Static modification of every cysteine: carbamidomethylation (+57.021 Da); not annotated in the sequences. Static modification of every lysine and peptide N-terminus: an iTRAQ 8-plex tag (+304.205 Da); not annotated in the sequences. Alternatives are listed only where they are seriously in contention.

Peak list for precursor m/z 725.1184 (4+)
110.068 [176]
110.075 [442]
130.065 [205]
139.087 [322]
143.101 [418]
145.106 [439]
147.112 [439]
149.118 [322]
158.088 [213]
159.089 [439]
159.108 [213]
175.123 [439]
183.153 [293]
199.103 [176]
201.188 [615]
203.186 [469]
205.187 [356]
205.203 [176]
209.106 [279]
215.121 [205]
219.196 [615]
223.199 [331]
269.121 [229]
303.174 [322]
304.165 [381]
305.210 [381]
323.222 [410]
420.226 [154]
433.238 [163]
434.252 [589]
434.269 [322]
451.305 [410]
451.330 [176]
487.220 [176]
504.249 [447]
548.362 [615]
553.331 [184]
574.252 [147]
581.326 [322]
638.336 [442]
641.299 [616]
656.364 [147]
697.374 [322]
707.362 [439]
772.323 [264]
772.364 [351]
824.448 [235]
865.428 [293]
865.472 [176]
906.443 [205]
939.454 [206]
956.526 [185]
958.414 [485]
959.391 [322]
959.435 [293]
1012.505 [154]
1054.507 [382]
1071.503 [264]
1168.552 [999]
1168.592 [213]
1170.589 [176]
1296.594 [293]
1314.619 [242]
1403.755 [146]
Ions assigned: y(2) +ER = 304.165 | y(4) +AE = 504.249 | y(5) +H = 641.299 | y(7) +WM = 958.414 | y(8) +I = 1071.503 | y(9) +P = 1168.552 | b(1) +E = 434.252 | b(2) +F = 581.326 | b(3) +G = 638.336 | b(5) +SV = 824.448 | b(6) +D = 939.454 | b(7) +D = 1054.507 | b(17)+++ = 865.428 | y(4)-NH3 = 487.220 | b(4)-H2O = 707.362 | a(2) = 553.331 | W immonium = 159.089 | tag ion = 305.210
Plausible peptides:
* EFGSVDDENKPIWMHAEER: 90%
PTMs: only the fixed ones | Monoisotopic mass: 2896.4275 Da | Share of listed intensity explained: 35% | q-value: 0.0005 | Measured neutral mass: 2896.444 Da

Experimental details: Biological source: Felis catus. Experimental condition: time: 7 days post-infection. Protein digestion was performed with trypsin. Source instrument: TripleTOF 5600.